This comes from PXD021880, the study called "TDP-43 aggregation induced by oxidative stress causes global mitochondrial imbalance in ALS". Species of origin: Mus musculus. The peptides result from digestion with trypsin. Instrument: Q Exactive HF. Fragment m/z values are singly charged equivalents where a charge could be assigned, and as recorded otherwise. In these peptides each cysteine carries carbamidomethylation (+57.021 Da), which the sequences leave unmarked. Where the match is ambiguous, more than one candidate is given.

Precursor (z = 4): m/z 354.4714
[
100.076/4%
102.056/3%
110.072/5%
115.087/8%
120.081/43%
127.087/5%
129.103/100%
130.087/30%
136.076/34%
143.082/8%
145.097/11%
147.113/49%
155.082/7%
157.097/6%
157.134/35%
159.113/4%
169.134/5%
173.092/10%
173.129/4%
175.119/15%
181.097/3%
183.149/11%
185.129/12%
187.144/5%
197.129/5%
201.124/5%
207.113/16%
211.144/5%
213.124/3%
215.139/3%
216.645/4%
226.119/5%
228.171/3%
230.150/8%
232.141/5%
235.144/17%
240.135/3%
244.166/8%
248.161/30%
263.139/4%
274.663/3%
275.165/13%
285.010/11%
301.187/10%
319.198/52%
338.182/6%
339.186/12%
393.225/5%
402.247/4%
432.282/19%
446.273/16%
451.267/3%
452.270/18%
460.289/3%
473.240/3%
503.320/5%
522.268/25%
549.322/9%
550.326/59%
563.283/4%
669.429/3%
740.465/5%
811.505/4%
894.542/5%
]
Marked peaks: 147.113 is y1+ +K, 248.161 is y2+ +T, 319.198 is y3+ +A, 432.282 is y4+ +L, 216.645 is y4++, 503.320 is y5+ +A, 228.171 is b2+ +VK, 669.429 is b6+, 740.465 is b7+ +A, 811.505 is b8+ +A, 129.103 is y1-H2O+, 130.087 is y1-NH3+, 230.150 is y2-H2O+, 301.187 is y3-H2O+, 211.144 is b2-NH3+, 894.542 is b9-H2O+, 102.056 is immonium E
Possible identities:
- VKKLEAAATALATK - 99%
Error: +0.7 ppm
Matched intensity: 40%
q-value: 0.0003
Observed mass: 1413.856 Da